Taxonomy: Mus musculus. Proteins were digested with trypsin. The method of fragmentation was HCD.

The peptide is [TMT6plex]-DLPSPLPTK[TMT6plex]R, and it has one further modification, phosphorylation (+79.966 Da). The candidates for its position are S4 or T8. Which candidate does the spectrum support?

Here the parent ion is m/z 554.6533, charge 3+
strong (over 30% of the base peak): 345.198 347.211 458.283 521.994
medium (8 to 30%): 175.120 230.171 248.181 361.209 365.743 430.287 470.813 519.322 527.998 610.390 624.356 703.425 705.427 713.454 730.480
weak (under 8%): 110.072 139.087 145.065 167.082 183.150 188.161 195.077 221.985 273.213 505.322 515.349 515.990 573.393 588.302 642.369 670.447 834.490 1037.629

The site turns out to be S4: [TMT6plex]-DLPS[Phospho]PLPTK[TMT6plex]R. Putting the modification on S4 matches y4²⁺ at 365.743, y6²⁺ at 470.813 and y4 at 730.480; putting it on T8 does not.

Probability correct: 0.99
Ion assignments:
175.120 → y1
230.171 → tag ion
345.198 → b1
365.743 → y4²⁺
430.287 → a2
458.283 → b2
470.813 → y6²⁺
505.322 → y7-H3PO4²⁺
515.349 → y2-NH3
521.994 → precursor-H3PO4³⁺
610.390 → y9-H3PO4²⁺
624.356 → b4-H3PO4
713.454 → y4-NH3
730.480 → y4
834.490 → b6-H3PO4